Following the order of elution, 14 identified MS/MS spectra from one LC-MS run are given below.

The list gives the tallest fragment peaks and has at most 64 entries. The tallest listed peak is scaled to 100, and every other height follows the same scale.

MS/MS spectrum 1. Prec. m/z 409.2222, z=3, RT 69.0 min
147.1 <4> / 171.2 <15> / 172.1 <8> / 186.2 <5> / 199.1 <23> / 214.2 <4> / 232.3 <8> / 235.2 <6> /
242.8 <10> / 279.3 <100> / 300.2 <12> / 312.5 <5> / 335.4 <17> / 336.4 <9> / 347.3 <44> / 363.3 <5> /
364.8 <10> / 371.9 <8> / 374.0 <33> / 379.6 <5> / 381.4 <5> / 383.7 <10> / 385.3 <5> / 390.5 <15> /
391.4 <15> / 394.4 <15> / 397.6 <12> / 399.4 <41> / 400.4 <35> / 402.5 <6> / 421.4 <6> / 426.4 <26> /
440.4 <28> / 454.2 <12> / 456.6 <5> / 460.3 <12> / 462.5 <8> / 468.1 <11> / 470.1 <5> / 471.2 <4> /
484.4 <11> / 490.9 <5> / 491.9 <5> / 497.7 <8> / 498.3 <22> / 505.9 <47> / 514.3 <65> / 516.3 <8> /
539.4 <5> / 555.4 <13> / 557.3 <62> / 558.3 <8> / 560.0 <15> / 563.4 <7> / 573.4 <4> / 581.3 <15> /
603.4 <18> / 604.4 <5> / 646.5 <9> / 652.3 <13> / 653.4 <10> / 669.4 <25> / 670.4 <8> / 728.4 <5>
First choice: VVDALGNPIDGR - near certain
Peak annotations: y5 2+ (279.3); y10 2+ (514.3); y5 (557.3); y3 (347.3); b9 2+ (440.4); b7 (669.4); b2 (199.1); b5 (498.3); b7 2+ (335.4); a2 (171.2); b6 (555.4); y4 (460.3); b8 2+ (383.7); y7 2+ (364.8); y5 13C (558.3); b7 13C (670.4); y2 (232.3); y8 2+ (421.4); y7 (728.4); b4 (385.3); y5-H2O (539.4); y2-H2O (214.2)

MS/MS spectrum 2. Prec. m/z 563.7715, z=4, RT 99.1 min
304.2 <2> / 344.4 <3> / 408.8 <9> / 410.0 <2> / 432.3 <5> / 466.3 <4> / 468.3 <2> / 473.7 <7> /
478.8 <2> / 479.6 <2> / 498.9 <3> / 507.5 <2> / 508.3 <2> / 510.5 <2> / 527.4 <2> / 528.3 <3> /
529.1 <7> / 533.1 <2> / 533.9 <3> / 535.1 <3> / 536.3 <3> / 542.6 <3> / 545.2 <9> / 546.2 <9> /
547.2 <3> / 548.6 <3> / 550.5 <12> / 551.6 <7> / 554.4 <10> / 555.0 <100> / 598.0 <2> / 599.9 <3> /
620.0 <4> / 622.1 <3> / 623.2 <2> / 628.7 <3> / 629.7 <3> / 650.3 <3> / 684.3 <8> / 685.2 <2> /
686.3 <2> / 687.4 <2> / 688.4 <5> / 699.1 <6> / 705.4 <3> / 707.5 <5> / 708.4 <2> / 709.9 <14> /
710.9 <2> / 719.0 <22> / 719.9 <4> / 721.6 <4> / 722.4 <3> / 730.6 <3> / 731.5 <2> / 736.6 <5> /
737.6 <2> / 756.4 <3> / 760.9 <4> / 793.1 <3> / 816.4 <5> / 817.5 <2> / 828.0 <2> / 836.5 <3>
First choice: IPSAVGYQPTLATDMGSMQER - very likely
Peak annotations: y13 2+ (719.0); y13-H2O 2+ (709.9); y10-H2O 2+ (554.4); b8 2+ (408.8); y4-H2O (545.2); b8 (816.4); y3 (432.3); b7 (688.4); y2 (304.2); b8 13C (817.5); b5 (468.3)

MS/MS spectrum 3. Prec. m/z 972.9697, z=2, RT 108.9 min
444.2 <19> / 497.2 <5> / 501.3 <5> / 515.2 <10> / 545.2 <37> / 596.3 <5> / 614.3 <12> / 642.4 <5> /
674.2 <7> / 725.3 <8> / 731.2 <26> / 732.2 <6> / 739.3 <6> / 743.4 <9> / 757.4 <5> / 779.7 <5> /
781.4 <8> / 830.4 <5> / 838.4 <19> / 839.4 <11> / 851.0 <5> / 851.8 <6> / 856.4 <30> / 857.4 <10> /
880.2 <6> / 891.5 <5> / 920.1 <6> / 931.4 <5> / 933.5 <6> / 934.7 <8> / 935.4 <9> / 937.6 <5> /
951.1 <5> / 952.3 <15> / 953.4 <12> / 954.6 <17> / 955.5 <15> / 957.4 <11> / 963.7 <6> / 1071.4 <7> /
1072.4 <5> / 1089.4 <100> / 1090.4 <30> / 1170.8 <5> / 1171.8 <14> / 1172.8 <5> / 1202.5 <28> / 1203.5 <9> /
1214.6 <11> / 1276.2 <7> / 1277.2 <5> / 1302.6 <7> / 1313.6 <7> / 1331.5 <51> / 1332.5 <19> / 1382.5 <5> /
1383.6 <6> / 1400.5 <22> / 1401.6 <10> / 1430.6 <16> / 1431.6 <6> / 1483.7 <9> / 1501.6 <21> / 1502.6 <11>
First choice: VDATQVEINPFGETPDGR - near certain
Peak annotations: y10 (1089.4); y12 (1331.5); y5 (545.2); y10 13C (1090.4); b8 (856.4); y11 (1202.5); y7 (731.2); b13 (1400.5); b14 (1501.6); y12 13C (1332.5); y4 (444.2); b8-H2O (838.4); y13 (1430.6); b6 (614.3); b11 (1214.6); b8-H2O 13C (839.4); y9-H2O (957.4); b14 13C (1502.6); b13 13C (1401.6); b5 (515.2); b8 13C (857.4); y11 13C (1203.5); b14-H2O (1483.7); b7 (743.4); b7-H2O (725.3); y6 (674.2); y10-H2O (1071.4); y12-H2O (1313.6); b13-NH3 (1383.6); y13 13C (1431.6); y7 13C (732.2); b13-H2O (1382.5); b6-H2O (596.3); b5-H2O (497.2); y15 2+ (830.4)

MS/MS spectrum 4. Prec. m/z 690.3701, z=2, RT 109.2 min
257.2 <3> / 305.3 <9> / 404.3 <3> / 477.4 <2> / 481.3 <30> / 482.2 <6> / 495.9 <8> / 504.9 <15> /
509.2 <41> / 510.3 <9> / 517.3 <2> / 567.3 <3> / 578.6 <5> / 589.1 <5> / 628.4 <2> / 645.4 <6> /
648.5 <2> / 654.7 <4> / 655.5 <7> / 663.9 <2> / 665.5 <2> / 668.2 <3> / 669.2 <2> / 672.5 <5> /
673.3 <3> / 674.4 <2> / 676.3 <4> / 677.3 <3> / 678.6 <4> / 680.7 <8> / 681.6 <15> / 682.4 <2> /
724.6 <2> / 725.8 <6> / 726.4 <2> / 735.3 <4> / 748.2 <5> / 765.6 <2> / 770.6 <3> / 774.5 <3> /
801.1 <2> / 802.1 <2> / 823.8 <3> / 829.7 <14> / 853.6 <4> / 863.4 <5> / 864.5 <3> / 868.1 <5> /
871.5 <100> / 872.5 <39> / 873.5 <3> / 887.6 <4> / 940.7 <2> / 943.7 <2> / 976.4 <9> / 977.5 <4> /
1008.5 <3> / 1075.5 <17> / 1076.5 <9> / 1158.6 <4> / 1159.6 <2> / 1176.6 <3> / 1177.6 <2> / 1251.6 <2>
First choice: (pyro)-QLFHPEQLVTGK - near certain
Peak annotations: y8 (871.5); b4 (509.2); y8 13C (872.5); a4 (481.3); b9 (1075.5); y9 2+ (504.9); prec-H2O 2+ (681.6); y3 (305.3); b9 13C (1076.5); b8 (976.4); b4 13C (510.3); y6 (645.4); b7 (863.4); b6 (735.3); b10-H2O (1158.6); b8 13C (977.5); y9 (1008.5); y7 (774.5); b10 (1176.6); y4 (404.3); b7 13C (864.5); y6-NH3 (628.4); b10 13C (1177.6); y5 (517.3); y11-NH3 (1251.6)

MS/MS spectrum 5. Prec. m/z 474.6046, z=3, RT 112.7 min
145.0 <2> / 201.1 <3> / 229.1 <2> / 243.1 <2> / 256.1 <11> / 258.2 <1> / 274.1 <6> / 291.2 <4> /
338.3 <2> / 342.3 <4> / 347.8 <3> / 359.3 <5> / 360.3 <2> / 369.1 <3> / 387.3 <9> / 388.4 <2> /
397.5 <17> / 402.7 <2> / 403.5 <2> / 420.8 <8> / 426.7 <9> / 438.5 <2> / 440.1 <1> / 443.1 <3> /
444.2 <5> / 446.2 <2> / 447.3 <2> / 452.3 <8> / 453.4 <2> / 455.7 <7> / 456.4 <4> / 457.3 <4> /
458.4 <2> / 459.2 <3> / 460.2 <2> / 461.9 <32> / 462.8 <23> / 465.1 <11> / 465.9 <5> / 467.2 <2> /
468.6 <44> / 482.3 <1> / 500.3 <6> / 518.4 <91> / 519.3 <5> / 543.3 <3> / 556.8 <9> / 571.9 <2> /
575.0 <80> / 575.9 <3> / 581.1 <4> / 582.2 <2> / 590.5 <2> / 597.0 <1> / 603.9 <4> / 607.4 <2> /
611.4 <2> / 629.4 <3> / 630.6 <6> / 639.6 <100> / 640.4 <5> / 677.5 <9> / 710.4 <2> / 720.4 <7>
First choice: GSEILEVLHSLPK - near certain
Peak annotations: y11 2+ (639.6); y9 2+ (518.4); y10 2+ (575.0); prec-H2O 3+ (468.6); y8 2+ (461.9); y7 2+ (397.5); b3-H2O (256.1); b4 (387.3); y11 3+ (426.7); b3 (274.1); b5 (500.3); y4 (444.2); y6 2+ (347.8); b6 (629.4); b2 (145.0); b4 13C (388.4)

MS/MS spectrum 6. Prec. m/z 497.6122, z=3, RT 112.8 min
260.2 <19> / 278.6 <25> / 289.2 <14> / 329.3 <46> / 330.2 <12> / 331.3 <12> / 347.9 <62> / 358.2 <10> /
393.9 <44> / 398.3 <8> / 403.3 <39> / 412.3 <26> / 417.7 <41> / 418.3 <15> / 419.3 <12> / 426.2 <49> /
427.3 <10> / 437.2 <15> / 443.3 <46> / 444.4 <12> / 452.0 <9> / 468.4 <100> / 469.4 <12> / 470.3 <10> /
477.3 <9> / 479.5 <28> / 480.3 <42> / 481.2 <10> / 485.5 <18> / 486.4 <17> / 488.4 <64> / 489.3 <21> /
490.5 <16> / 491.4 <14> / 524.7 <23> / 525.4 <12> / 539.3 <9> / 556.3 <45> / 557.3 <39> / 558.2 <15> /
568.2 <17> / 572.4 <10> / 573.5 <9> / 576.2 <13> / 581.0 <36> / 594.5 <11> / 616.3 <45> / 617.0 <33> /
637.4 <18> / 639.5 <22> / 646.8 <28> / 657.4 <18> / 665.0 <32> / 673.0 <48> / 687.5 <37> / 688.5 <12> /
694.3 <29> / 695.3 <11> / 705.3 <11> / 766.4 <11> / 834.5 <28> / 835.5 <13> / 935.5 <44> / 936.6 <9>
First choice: SGGQIITFDQLALK - near certain
Peak annotations: y8 2+ (468.4); b5-NH3 or y4-H2O (426.2); b13 2+ (673.0); b7 2+ (329.3); b5 (443.3); b6 (556.3); b12 2+ (616.3); b8-H2O 2+ (393.9); y8 (935.5); y7 2+ (417.7); y6 (687.5); b11 2+ (581.0); y7 (834.5); y2 (260.2); b7 (657.4); y7 13C (835.5); y3 (331.3); y6 13C (688.5); y5 (572.4); b6-NH3 (539.3); y8 13C (936.6)

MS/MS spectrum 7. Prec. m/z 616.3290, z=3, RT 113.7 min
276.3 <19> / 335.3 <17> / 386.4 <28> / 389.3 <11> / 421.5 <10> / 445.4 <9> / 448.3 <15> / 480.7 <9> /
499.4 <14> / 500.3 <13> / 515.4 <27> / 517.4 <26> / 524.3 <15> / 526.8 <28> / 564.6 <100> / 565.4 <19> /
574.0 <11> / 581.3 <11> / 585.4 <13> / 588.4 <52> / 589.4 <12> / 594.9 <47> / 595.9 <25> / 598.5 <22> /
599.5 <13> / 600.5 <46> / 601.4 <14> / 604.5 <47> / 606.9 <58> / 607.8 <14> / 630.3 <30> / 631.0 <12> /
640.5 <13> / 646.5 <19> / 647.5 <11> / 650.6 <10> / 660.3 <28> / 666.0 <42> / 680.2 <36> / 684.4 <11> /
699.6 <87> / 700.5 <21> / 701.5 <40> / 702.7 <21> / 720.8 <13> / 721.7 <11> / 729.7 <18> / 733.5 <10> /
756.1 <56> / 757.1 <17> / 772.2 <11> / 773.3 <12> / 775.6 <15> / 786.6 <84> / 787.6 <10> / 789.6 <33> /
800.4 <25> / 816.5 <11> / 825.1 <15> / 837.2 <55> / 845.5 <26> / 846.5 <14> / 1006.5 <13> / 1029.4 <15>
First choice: ISVM(ox)GGEQAASVLAQITR - very likely
Peak annotations: b16 2+ (786.6); b17 2+ (837.2); y5 (588.4); b14 2+ (666.0); y6 (701.5); b13 2+ (630.3); y10 2+ or b11-H2O 2+ (515.4); y4 (517.4); y7 or b8-H2O (800.4); y6 13C (702.7); y2 (276.3); b11 2+ (524.3); y4-H2O (499.4); y5 13C (589.4); y6-NH3 (684.4); b12 2+ (574.0); y3 (389.3); b9 2+ (445.4); b10 2+ (480.7)

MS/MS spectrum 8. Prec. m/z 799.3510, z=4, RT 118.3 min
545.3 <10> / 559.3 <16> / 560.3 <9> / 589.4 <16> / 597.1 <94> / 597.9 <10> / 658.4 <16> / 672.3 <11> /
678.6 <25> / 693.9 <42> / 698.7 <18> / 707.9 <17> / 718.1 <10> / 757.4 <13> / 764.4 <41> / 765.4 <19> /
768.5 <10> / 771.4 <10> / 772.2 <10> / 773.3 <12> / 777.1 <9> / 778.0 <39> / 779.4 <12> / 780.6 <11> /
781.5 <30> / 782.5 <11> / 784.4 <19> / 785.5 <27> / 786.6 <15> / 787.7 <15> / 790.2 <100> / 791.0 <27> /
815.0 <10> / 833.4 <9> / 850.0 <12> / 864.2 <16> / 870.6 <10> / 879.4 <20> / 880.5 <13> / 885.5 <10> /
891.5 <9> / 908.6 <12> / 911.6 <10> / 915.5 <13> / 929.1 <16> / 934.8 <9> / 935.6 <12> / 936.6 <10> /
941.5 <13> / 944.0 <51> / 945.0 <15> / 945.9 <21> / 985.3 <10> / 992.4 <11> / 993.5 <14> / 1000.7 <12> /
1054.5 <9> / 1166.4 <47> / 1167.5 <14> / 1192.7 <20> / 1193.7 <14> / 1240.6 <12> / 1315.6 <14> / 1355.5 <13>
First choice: C(cam)PEAMFQPSFLGMESSGIHETSYNSIM(ox)K - very likely
Peak annotations: y17 2+ (944.0); y21 2+ (1166.4); y21 3+ (778.0); y14 2+ (785.5); b17 2+ (929.1); b7 (864.2); y16 2+ (915.5); y18 2+ (1000.7); y15 2+ (850.0); b18 2+ (985.3); y6 (771.4)

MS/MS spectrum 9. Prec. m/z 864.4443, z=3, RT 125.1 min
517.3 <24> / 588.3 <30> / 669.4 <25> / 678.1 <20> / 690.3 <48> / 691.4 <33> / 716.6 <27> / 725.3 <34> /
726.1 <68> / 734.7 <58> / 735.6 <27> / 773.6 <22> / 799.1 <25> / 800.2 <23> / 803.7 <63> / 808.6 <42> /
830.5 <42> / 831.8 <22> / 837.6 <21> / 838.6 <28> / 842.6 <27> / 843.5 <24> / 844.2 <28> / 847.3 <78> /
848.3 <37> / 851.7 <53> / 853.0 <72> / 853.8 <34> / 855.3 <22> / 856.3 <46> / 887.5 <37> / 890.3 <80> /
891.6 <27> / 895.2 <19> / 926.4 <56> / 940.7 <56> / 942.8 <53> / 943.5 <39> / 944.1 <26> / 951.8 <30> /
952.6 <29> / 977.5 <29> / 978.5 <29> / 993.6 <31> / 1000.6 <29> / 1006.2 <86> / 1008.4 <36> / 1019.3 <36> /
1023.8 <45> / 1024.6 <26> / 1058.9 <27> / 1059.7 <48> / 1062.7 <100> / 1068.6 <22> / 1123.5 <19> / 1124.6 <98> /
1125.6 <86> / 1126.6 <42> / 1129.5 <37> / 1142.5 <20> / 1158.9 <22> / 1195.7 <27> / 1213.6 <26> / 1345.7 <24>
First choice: KQEAPDQSGPQTSIFSSIITESIK - very likely
Peak annotations: y10 (1124.6); y10 13C (1125.6); y8 (890.3); b14 2+ (734.7); b16 2+ (851.7); y6 (690.3); y19 2+ (1019.3); b19 2+ (1008.4); b18 2+ (951.8); y9 (977.5); b16-H2O 2+ (842.6); b20 2+ or y20-H2O 2+ (1058.9); b6 (669.4); b13 2+ (678.1); b21 2+ (1123.5); b17 2+ (895.2)

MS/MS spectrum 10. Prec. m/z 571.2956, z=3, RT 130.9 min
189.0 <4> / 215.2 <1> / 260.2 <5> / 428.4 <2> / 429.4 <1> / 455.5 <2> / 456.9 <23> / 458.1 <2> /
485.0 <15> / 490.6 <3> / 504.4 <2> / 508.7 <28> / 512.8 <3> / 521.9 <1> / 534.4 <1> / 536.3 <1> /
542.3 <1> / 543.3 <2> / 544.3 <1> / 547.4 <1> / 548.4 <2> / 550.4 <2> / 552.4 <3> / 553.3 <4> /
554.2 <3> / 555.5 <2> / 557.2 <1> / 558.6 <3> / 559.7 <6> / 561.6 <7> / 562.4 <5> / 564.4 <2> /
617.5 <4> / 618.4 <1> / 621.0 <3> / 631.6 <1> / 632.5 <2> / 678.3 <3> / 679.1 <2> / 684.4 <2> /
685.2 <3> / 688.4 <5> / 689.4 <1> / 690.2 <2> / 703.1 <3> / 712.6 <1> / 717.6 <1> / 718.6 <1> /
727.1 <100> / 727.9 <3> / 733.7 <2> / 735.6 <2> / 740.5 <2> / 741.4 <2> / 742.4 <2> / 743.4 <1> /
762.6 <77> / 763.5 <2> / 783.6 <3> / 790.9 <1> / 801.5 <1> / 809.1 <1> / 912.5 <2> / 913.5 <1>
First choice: GMAPDLPEDLYHLIK - near certain
Peak annotations: y12 2+ or b13 2+ (727.1); y13 2+ (762.6); y13 3+ (508.7); y12 3+ (485.0); b2 (189.0); y11 2+ (678.3); y10 2+ (621.0); b14 2+ (783.6)

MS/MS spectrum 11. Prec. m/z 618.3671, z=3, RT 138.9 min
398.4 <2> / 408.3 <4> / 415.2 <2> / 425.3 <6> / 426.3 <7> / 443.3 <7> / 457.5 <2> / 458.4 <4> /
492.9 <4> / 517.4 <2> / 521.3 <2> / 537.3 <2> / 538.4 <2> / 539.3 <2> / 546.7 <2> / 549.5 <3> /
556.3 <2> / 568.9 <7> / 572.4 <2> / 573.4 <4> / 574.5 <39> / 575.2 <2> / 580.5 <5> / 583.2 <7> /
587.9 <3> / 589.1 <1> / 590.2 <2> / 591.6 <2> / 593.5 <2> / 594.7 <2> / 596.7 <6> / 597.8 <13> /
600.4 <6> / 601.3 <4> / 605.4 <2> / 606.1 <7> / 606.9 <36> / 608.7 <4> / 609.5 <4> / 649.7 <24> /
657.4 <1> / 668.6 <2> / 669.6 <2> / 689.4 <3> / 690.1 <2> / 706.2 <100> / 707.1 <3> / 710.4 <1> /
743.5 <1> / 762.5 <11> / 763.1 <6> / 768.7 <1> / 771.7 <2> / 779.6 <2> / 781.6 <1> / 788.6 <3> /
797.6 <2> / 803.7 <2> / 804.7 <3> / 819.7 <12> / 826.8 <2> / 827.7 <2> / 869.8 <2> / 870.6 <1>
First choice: GGTNIISLLAIVKDPVSR - near certain
Peak annotations: y13 2+ (706.2); y12 2+ (649.7); y11-NH3 2+ (597.8); y15 2+ (819.7); y14 2+ (762.5); y11 2+ (606.1); b5 (443.3); b5-H2O (425.3); y4 (458.4); y5 (573.4); y9 2+ (492.9); y10 2+ (549.5); b6-H2O (538.4)

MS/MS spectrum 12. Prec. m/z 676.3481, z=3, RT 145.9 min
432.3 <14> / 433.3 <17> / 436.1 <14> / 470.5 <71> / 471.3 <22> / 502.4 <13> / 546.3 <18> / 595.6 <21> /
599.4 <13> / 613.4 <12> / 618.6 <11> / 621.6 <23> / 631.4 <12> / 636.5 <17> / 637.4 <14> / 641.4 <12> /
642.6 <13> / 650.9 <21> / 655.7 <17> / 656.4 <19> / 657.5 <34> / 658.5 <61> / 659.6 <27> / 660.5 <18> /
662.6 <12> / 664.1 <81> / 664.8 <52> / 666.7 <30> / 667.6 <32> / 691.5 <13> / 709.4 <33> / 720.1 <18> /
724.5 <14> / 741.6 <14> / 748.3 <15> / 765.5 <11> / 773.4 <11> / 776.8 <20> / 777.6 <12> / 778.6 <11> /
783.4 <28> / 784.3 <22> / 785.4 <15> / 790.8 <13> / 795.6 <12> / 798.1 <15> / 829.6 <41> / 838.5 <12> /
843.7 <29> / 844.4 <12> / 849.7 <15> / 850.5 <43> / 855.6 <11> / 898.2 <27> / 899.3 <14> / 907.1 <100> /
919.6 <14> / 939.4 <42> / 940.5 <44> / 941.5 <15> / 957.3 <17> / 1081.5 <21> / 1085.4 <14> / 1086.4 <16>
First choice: ITLFLKEDQTEYLEER - near certain
Peak annotations: y14 2+ (907.1); y7 2+ (470.5); y13 2+ (850.5); y7 (939.4); y5 (709.4); b10 2+ (595.6); y12 2+ (776.8); y10 2+ (656.4); y4 (546.3); y3 (433.3); b13 2+ (798.1); b12 2+ (741.6); y6 (838.5)

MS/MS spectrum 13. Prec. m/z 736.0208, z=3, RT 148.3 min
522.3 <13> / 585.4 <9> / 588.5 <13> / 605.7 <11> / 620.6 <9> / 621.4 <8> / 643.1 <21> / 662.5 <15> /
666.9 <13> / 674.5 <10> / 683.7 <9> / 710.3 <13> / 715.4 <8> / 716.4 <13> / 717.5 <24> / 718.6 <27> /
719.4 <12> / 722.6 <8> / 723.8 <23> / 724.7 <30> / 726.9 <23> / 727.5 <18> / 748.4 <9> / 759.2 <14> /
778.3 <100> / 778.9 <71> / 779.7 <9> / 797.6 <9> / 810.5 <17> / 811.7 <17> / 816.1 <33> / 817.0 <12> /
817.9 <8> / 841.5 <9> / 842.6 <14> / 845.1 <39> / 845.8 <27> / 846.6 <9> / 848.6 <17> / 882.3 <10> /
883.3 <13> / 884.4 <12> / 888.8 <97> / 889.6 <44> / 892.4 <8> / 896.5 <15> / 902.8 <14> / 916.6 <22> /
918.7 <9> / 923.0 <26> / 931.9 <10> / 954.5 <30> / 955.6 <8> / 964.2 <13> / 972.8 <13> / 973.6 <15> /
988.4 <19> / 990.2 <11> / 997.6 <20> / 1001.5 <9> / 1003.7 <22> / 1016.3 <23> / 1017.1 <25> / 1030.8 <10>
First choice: AEVADVANAILDGADC(cam)VM(ox)LSR - very likely
Peak annotations: b10 (954.5); y19 2+ (1003.7); b18 2+ (916.6); y7 (896.5); y4 (522.3); b9 (841.5); b13 2+ (620.6); b6 (585.4); b10 13C (955.6)

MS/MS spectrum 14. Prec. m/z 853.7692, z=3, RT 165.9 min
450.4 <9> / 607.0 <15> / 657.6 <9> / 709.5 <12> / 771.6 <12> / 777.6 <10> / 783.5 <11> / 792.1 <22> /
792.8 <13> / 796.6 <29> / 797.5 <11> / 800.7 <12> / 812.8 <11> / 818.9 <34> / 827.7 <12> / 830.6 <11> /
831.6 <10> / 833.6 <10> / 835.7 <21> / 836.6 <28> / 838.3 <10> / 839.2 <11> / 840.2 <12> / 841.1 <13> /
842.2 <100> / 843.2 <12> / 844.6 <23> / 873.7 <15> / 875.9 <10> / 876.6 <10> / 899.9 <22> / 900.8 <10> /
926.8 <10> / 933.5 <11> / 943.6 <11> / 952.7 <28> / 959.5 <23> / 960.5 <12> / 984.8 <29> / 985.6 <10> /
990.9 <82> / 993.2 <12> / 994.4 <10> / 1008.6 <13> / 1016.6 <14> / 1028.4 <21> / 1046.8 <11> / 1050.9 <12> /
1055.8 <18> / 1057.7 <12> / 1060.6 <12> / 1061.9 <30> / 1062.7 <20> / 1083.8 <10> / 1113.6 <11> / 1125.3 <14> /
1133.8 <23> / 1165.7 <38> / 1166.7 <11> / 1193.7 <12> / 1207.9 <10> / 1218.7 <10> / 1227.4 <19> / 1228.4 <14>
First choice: DKESIGTVIGIDLGTTYSC(cam)VGVFK - near certain
Peak annotations: y7 (796.6); y8 (959.5); b22 2+ (1133.8); b20 2+ (1055.8); y6 (709.5); y20 2+ (1050.9); y8 13C (960.5); y9 (1060.6); b9 (943.6); y7 13C (797.5); b11 (1113.6); b8 (830.6); y11 (1218.7); y4 (450.4)

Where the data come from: The sample was taken from Magallana gigas. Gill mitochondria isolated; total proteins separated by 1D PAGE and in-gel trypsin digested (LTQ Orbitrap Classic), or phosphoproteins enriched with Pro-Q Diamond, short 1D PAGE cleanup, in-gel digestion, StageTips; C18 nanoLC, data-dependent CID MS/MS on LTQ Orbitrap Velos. Sample conditions: material: gill mitochondria; extract: phosphoprotein-enriched mitochondrial proteins. Cleaved with trypsin. The spectra were recorded with CID fragmentation. Low-resolution MS/MS; allow 0.5 m/z on fragment masses.